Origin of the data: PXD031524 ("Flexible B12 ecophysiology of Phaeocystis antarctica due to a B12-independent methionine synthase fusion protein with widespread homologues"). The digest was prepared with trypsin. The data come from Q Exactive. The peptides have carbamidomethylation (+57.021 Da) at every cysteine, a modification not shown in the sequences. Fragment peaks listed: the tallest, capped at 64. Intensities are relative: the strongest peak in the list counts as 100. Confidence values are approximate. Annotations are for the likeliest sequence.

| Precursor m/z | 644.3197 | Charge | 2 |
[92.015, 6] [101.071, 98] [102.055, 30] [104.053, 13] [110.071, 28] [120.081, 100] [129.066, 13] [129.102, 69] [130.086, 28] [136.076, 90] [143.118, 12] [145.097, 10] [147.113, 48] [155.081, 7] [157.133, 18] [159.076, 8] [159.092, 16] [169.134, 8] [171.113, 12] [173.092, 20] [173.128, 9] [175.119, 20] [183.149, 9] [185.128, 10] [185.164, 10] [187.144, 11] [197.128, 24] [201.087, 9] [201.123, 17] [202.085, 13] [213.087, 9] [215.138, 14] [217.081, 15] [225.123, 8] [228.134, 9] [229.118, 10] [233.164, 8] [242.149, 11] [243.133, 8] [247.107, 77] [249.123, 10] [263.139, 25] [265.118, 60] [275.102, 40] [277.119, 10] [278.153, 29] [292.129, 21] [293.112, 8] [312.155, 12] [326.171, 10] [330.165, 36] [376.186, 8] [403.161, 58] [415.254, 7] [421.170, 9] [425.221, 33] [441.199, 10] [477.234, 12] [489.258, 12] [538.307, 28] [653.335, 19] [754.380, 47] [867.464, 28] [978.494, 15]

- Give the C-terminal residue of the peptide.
  K, that is, lysine.

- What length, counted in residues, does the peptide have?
  A total of 10 residues.

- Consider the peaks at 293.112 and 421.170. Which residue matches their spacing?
  The peaks are 128.058 apart, matching glutamine (Q) with residue mass 128.059.

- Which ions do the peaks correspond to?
  147.113 (y1), 278.153 (y2), 425.221 (y3), 538.307 (y4), 653.335 (y5), 754.380 (y6), 867.464 (y7), 293.112 (b2), 421.170 (b3), 129.102 (y1-18), 130.086 (y1-17), 978.494 (y8-17), 489.258 (y8-18^2+), 275.102 (b2-18), 403.161 (b3-18), 102.055 (a1), 265.118 (a2), 187.144 (int(IT-28)), 197.128 (int(IT-18)), 201.123 (int(DL-28)), 215.138 (int(IT)), 217.081 (int(TD)), 229.118 (int(DL)), 242.149 (int(QI)), 292.129 (int(YQ)), 312.155 (int(ITD-18)), 330.165 (int(ITD)), 376.186 (int(DLF)), 477.234 (int(TDLF)), 101.071 (imm Q), 104.053 (imm M), 120.081 (imm F), 136.076 (imm Y)

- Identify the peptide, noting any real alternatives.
  * EYQITDLFMK - 99%

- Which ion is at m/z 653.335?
  The ion observed at m/z 653.335 is y5. It represents the last 5 residues (DLFMK), charge 1+.

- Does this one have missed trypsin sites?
  Missed cleavages: none.

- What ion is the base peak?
  m/z 120.081 = imm F; the immonium ion of phenylalanine.